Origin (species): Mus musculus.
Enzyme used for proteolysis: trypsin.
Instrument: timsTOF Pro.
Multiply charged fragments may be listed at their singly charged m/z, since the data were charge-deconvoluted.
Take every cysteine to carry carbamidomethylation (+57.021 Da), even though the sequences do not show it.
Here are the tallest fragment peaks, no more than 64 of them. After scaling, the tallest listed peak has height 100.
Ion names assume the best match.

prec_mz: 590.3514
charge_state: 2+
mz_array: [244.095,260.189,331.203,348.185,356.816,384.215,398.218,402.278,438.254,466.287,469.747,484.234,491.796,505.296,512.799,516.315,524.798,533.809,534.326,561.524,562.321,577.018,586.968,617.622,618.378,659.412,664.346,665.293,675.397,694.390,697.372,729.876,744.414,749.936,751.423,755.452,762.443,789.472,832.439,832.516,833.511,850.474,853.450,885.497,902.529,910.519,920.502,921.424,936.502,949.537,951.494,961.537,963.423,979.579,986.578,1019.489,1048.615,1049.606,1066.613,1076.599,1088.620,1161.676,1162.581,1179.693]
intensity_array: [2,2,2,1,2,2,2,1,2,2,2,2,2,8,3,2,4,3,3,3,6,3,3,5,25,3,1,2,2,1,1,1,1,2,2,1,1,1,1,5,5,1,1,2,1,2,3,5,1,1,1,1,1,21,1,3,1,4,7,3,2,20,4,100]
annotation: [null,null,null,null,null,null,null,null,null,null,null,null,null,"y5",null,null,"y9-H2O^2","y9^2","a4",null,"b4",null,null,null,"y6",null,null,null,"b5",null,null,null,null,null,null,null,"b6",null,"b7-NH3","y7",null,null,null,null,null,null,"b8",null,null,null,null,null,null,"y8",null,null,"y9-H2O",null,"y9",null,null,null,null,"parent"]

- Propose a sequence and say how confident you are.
  LSFK[hydroxyisobutyryl]LSSALK (prob. 90%)